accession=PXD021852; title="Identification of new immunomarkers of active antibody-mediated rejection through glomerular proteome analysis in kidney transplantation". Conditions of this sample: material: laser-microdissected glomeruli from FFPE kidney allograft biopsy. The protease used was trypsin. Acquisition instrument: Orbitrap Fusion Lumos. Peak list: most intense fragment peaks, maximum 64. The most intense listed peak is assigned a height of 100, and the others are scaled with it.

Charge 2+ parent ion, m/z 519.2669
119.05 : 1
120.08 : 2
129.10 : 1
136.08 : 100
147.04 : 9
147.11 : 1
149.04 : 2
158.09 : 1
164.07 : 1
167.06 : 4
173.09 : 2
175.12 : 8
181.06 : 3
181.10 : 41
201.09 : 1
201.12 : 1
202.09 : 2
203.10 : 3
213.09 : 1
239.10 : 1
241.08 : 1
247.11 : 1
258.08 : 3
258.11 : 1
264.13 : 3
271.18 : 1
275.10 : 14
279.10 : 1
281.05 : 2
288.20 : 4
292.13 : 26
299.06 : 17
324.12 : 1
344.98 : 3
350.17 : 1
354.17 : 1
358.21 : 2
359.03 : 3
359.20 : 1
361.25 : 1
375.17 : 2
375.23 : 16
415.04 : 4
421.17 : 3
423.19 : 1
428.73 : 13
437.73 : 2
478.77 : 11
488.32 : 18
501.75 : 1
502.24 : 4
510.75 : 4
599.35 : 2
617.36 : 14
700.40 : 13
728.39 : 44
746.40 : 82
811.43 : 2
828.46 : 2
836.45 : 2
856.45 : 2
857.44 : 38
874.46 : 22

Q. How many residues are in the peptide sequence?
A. Peptide length = 8 residues.

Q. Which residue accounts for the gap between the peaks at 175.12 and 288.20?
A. The gap comes to 113.08. The residue that fits is leucine or isoleucine (L/I), residue mass 113.08.

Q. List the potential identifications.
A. YQT(+27.99)ELSLR - good

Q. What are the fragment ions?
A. Imm-Y 136.08; y1-NH3 158.09; y1 175.12; internal LS 201.12; internal QT(+27.99) 258.11; a2 264.13; y2-NH3 271.18; b2-NH3 275.10; y2 288.20; b2 292.13; y3-NH3 358.21; y3 375.23; b3 421.17; y7-H2O 2+ 428.73; y7 2+ 437.73; y4 488.32; precursor-NH3 2+ 510.75; y5-H2O 599.35; y5 617.36; y6-H2O 728.39; y6 746.40; y7-H2O 856.45; y7-NH3 857.44; y7 874.46

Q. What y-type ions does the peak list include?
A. y1, y2, y3, y4, y5, y6 and y7.